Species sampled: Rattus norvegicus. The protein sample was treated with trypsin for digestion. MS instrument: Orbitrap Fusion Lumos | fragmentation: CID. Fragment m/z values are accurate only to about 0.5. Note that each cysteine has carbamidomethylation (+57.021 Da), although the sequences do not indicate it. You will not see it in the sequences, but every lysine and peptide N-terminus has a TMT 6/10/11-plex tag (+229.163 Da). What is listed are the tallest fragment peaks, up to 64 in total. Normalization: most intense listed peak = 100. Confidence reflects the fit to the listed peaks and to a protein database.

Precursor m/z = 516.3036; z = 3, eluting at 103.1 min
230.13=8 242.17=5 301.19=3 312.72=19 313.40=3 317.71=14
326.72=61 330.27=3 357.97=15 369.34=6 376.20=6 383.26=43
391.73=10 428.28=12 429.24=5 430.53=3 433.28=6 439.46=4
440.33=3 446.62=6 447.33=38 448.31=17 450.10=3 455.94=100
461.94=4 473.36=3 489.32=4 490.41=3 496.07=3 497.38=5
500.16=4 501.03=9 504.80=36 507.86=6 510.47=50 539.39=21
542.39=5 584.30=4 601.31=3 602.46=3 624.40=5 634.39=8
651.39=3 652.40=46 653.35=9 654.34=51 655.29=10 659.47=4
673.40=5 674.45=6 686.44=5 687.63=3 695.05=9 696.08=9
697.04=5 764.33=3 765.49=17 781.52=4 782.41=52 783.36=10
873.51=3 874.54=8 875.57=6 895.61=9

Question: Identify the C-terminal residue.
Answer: Tyrosine, Y.

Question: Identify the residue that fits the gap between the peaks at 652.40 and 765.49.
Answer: With a residue mass of 113.08, leucine or isoleucine (L/I) matches the gap of 113.09.

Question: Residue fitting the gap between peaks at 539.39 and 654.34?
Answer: Taking the difference yields 114.95, in agreement with aspartate (D), residue mass 115.03.

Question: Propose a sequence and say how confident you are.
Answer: VVSHLQDKY, very strong, 99%

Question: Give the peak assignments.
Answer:
| m/z | ion |
|---|---|
| 317.71 | b4-18^2 |
| 326.72 | b4^2 |
| 383.26 | b5^2 |
| 391.73 | y4^2 |
| 428.28 | b2 |
| 447.33 | b6^2 |
| 455.94 | b8^3 |
| 497.38 | b3-18 |
| 504.80 | b7^2 |
| 510.47 | parent-18^3 |
| 539.39 | y2 |
| 634.39 | b4-18 |
| 652.40 | b4 |
| 653.35 | b4+i |
| 654.34 | y3 |
| 655.29 | y3+i |
| 765.49 | b5 |
| 782.41 | y4 |
| 783.36 | y4+i |
| 895.61 | y5 |

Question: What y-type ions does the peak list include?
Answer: y2, y3, y4 and y5.

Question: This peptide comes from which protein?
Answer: Retinol dehydrogenase 7 (Rdh7, P55006), residues 23 to 31 (not unique: other genes encoding it, 2).

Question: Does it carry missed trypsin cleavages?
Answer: 1: after K8.

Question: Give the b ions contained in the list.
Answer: b2, b4, b5, b6, b7 and b8.